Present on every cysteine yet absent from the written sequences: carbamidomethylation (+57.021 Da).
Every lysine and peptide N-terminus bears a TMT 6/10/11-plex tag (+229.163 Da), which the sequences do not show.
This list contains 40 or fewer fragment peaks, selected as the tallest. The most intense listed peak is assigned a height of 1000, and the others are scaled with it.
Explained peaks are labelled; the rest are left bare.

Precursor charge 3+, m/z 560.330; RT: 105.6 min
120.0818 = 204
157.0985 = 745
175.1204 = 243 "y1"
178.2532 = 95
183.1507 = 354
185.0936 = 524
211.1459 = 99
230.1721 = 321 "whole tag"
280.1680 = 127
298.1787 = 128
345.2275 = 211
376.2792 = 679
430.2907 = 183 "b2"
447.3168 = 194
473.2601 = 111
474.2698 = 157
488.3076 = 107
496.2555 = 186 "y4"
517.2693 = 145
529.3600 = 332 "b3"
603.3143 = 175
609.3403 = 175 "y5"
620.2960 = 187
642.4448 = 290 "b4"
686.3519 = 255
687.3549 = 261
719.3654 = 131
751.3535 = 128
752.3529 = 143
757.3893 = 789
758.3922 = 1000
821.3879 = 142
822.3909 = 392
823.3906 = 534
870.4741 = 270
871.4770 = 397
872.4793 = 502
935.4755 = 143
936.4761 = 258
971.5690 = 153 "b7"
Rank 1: TVVLVDDVLYTGR, 0.90
PTMs: only the fixed ones
Molecular formula: C73[13C]4H128N17[15N]O23
Backbone bonds with an ion: 7 of 12
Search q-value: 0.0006
Protein match: Bifunctional protein PyrR (pyrR, B8FT14)
Residues: 100-112
Protein's organism: Desulfitobacterium hafniense
Order not fixed by the main ion series: T1-V2, V5-D7, Y10-G12

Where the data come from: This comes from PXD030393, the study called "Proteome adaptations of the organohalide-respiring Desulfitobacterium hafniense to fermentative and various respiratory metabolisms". Taxon: Desulfitobacterium hafniense DCB-2. The sample: strain: DCB-2; material: cells; extract: OFF-Gel peptide fraction; fraction: 01. The proteins had been digested by trypsin. Spectra were recorded on Orbitrap Fusion Lumos using HCD fragmentation.